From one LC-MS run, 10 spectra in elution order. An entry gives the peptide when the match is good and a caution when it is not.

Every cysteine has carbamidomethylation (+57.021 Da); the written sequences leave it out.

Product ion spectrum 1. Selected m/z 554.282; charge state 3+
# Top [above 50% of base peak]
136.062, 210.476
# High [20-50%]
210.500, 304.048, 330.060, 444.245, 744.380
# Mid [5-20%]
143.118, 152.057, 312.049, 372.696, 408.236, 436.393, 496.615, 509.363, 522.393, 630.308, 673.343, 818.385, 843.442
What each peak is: [(444.245, "y4"), (630.308, "y6 +AD"), (818.385, "y8 +ST"), (673.343, "b7"), (744.380, "b8 +A"), (372.696, "b8²⁺"), (843.442, "b9 +V")]
Best hit: APQHPAAAVSTADPAEK, probability 0.90
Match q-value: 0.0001
Residues the ladder does not order: A1-A7, S10-T11, A12-D13, P14-K17

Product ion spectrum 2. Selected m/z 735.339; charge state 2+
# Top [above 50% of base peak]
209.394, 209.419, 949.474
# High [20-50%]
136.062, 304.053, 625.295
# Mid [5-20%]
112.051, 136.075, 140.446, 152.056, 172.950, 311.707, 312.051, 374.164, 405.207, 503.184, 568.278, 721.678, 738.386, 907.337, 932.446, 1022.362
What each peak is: [(405.207, "y4"), (568.278, "y5 +Y"), (625.295, "y6 +G"), (738.386, "y7 +I"), (949.474, "y9 +PN"), (374.164, "b4"), (932.446, "y9-NH3"), (503.184, "b5-H2O"), (136.075, "imm Y")]
Best hit: GTNTM[Oxidation]PNIGYGSNK, probability 0.90
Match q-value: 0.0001
Residues the ladder does not order: G1-T4, P6-N7, G11-K14

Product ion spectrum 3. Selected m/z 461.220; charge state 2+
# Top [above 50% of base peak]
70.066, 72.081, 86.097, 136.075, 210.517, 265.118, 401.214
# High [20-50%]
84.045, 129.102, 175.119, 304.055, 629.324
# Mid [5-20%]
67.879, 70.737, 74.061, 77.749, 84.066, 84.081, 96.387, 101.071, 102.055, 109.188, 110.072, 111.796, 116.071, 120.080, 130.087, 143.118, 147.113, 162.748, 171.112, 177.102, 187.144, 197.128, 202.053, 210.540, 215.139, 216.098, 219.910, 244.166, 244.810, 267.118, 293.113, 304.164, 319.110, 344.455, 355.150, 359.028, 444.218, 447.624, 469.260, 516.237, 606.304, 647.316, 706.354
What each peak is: [(175.119, "y1 +R"), (304.164, "y2 +E"), (401.214, "y3 +P"), (516.237, "y4 +D"), (629.324, "y5 +L"), (293.113, "b2 +YE"), (265.118, "a2"), (70.066, "imm P"), (84.045, "imm E-H2O"), (86.097, "imm L/I"), (102.055, "imm E"), (136.075, "imm Y")]
Best hit: YELDPER, probability 0.99
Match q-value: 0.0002
Residues the ladder does not order: Y1-E2

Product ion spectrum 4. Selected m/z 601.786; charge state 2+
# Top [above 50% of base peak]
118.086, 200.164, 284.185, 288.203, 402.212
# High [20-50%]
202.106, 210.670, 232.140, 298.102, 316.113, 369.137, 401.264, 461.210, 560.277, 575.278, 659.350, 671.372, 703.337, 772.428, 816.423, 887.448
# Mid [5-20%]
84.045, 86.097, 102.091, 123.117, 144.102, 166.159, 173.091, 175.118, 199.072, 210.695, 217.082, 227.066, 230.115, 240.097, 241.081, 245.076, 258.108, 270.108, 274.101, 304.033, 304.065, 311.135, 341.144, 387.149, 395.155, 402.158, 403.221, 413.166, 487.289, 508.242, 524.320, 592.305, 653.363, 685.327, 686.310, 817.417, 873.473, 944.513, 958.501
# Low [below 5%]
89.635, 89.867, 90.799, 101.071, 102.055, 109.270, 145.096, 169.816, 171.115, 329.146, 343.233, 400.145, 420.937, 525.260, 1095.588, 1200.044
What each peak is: [(175.118, "y1 +R"), (288.203, "y2 +L"), (575.278, "y5 +GDD"), (703.337, "y6 +Q"), (816.423, "y7 +L"), (887.448, "y8 +A"), (958.501, "y9 +A"), (245.076, "b2 +ED"), (316.113, "b3 +A"), (387.149, "b4 +A"), (686.310, "y6-NH3"), (227.066, "b2-H2O"), (298.102, "b3-H2O"), (369.137, "b4-H2O"), (102.055, "a1"), (217.082, "a2"), (258.108, "int. DAA"), (84.045, "imm E-H2O"), (86.097, "imm L/I"), (101.071, "imm Q")]
Best hit: EDAALQGDDLR, probability 0.99
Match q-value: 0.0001
Residues the ladder does not order: E1-D2, G7-D9

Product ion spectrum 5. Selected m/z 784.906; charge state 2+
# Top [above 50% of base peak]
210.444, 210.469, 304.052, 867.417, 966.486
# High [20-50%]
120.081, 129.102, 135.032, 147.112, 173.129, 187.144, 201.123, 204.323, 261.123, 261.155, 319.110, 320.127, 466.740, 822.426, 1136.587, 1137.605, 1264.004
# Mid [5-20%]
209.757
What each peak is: [(147.112, "y1 +K"), (261.155, "y2 +N"), (867.417, "y8"), (966.486, "y9 +V"), (1136.587, "y11 +GI"), (320.127, "b3 +ATM[Oxidation]"), (129.102, "y1-H2O")]
Best hit: ATM[Oxidation]LGIVGAVSEYNK, probability 0.90
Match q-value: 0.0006
Residues the ladder does not order: A1-M3, G5-I6, G8-Y13

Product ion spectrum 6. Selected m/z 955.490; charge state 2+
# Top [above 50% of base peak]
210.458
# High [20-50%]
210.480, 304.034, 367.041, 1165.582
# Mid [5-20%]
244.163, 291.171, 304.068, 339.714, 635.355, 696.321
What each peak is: [(244.163, "y2 +PK"), (635.355, "y5 +PFF"), (1165.582, "y11")]
Best hit: GVGTIM[Oxidation]AVGGTESVPFFPK, probability 0.60

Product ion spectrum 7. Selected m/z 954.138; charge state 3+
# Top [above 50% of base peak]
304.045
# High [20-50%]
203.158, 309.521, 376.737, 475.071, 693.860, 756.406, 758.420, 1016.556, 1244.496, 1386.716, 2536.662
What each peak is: [(1016.556, "y9"), (1386.716, "y12 +PSW"), (693.860, "y12²⁺"), (756.406, "b7")]
Best hit: SIFASHIASTETNDPSWDQALDLLTK, probability 0.60

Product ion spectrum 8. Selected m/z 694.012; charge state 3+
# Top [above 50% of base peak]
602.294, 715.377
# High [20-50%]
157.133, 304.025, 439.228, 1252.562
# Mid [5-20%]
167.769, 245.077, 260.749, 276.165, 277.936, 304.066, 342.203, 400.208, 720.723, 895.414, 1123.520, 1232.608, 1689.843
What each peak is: [(276.165, "y2 +TR"), (439.228, "y3 +Y"), (602.294, "y4 +Y"), (715.377, "y5 +L"), (895.414, "b8"), (1123.520, "b10 +ID"), (1252.562, "b11 +E"), (157.133, "a2"), (245.077, "int. ED")]
Best hit: ALEDIHESIDELLYYTR, probability 0.90
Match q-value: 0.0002
Residues the ladder does not order: A1-S8, I9-D10, T16-R17

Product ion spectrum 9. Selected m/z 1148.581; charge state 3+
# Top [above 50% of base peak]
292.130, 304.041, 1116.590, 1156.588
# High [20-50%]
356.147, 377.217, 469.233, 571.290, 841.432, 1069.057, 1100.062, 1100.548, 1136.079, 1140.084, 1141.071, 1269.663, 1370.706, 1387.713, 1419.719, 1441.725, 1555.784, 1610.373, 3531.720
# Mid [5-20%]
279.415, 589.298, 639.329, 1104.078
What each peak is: [(841.432, "y7"), (1156.588, "y10 +PFA"), (1269.663, "y11 +L"), (1370.706, "y12 +T"), (1555.784, "y14 +NA"), (1100.062, "y20²⁺"), (292.130, "b3 +AYG"), (589.298, "b6-H2O"), (639.329, "int. PEEIVA")]
Best hit: AYGLTTPEEIVAPSLM[Oxidation]AQNATLPFAHIDMLGR, probability 0.60

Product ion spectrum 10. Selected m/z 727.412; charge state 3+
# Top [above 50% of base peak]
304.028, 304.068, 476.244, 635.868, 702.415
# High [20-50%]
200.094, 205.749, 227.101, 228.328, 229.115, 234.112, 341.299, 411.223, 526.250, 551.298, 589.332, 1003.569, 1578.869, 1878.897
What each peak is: [(476.244, "y4"), (589.332, "y5 +L"), (702.415, "y6 +I"), (1003.569, "y9 +TSL"), (635.868, "y12²⁺ +PGL"), (229.115, "b2 +ID"), (526.250, "b5 +PEA"), (227.101, "int. PE"), (411.223, "int. PEAI")]
Best hit: IDPEAIASLPGLTSLILTNNK, probability 0.90
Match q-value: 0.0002
Residues the ladder does not order: I1-D2, P3-A5, I6-L9, P10-L12, T13-L15, T18-K21

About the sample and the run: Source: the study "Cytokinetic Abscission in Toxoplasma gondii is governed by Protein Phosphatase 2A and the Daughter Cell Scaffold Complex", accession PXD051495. The sample analysed here came from Toxoplasma gondii. The study characterizes a predicted protein phosphatase 2A complex (PP2A-2) and Daughter Cell Scaffold proteins needed for cytokinetic abscission in Toxoplasma gondii tachyzoites. Co-immunoprecipitation of epitope-tagged PP2A-A2 (myc) and PP2A-C2 (Ty) from conditional knockdown strains, with the parental DiCre strain as control, was analysed by mass spectrometry to find interacting partners, in one biological replicate; the soluble input fraction was also analysed. Parasite lysates immunoprecipitated with anti-Ty or anti-myc on protein A beads; iST kit (IP) or urea/trypsin in-solution digestion (input); nanoLC C18 90 min gradient, Q Exactive HF, data-dependent HCD. The peptides result from digestion with trypsin. Instrument of acquisition: Q Exactive HF.